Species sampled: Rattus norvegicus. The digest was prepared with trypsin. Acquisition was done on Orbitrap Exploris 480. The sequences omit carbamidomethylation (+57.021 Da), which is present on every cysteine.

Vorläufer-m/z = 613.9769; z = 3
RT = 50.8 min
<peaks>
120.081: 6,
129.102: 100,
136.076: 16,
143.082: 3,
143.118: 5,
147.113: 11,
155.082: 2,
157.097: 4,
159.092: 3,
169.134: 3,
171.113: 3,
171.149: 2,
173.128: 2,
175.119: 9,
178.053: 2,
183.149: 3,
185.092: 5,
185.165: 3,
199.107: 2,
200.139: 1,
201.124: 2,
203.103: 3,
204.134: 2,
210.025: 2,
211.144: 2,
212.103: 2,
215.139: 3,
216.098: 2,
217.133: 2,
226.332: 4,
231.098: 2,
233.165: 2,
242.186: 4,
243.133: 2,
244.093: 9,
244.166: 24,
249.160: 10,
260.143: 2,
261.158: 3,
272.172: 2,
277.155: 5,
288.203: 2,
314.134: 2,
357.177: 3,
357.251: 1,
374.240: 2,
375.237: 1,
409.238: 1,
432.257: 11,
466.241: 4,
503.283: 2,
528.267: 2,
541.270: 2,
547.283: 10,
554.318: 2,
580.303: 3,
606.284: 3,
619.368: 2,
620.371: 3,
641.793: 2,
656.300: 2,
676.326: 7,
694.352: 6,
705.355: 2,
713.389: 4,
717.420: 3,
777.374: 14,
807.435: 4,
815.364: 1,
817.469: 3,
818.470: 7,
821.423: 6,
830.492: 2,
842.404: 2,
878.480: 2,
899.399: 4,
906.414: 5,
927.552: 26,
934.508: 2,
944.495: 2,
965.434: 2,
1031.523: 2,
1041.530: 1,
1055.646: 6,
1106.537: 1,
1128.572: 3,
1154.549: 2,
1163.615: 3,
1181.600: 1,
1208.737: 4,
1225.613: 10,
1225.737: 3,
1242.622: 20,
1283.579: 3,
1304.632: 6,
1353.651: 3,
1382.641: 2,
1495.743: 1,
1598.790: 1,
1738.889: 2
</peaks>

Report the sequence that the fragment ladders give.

Precursor: m/z 613.9769; charge: 3+; neutral mass: 1838.909 Da.

The y series is read from the C-terminus and starts from water plus a proton (19.018):
y1 175.119: +156.101 = R
y2 288.203: +113.084 = L/I
y3 375.237: +87.034 = S
y4 432.257: +57.020 = G
y5 547.283: +115.026 = D
y6 676.326: +129.043 = E
y7 777.374: +101.048 = T
y8 906.414: +129.040 = E
y10 1106.537: +200.123 = a gap (could be L/I + S, or T + V, in either order)
y12 1304.632: +198.095 = a gap (could be P + T, in either order)
What remains between the final y ion and the whole peptide (MH+)? 535.28 = a gap that this step does not resolve

Here is the b series, read from the N-terminus and starting from a proton (1.007):
b2 277.155: +276.148 = a gap (could be L/I + Y, in either order)
b 821.423: +544.268 = a gap that this step does not resolve
b 934.508: +113.085 = L/I

The complement of y 1304.632 lies 259.14 from b 277.155: a gap (could be K + M, in either order)
The complement of y 1106.537 lies 87.04 from b 821.423: S

Sequence with mass gaps: [gap 276.148][gap 259.14][gap 198.095]SLETEDGSLR. Leu and Ile weigh the same, so both are written L.

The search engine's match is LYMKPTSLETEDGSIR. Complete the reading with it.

LY accounts for the 276.148 gap (calc. 276.147).
MK accounts for the 259.14 gap (calc. 259.135).
PT accounts for the 198.095 gap (calc. 198.100).
Peptide mass: 1838.908 Da (calculated).

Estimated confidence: 0.99
Peak identities: 136.076 Imm-Y; 777.374 y7; 432.257 y4; 249.160 a2; 547.283 y5; 175.119 y1; 676.326 y6; 1304.632 y12; 821.423 b7; 277.155 b2; 906.414 y8; 934.508 b8; 528.267 int(PTSLE); 288.203 y2; 375.237 y3; 1106.537 y10
Probable co-eluting peptide: GIKPITLELGGK (2+, m/z 613.38): 147.113 y1; 171.113 b2; 204.134 y2; 261.158 y3; 374.240 y4; 503.283 y5; 927.552 y9; 1055.646 y10